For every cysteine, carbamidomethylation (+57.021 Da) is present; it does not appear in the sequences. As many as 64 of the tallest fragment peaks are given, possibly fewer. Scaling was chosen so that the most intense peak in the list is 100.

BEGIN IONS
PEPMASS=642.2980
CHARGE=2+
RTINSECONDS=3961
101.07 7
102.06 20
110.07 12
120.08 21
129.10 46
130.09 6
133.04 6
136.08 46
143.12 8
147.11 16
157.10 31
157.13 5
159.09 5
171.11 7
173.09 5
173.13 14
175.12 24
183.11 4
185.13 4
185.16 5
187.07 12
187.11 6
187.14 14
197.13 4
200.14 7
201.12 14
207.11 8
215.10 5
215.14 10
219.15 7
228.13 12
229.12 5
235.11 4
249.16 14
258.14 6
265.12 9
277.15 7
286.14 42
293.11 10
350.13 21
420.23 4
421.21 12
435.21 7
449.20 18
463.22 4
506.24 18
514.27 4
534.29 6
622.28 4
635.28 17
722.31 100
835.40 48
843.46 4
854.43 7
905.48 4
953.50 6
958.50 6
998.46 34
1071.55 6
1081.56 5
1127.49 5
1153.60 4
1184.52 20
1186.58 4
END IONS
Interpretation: VGEYISEAMER [99%]
PTMs: none
Chemical formula: C54H86N14O20S
Calculated monoisotopic mass: 1282.5864 Da
Error: -3.8 ppm
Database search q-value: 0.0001
Observed mass: 1282.581 Da
Order not shown by the fragments: A8-E10
Peak annotations: 722.31 y6; 835.40 y7; 136.08 imm(Y); 129.10 a2; 286.14 b3; 998.46 y8; 157.10 b2; 175.12 y1; 350.13 internal-GEY; 1184.52 y10; 102.06 imm(E); 449.20 b4; 506.24 y4; 635.28 y5; 201.12 internal-IS; 173.13 internal-IS-28; 249.16 internal-YI-28; 187.07 internal-GE; 421.21 a4; 293.11 internal-EY; 265.12 internal-EY-28; 277.15 internal-YI; 258.14 a3; 1127.49 y9; 463.22 internal-GEYI; 183.11 internal-IS-18

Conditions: Peptides were produced with trypsin as the protease.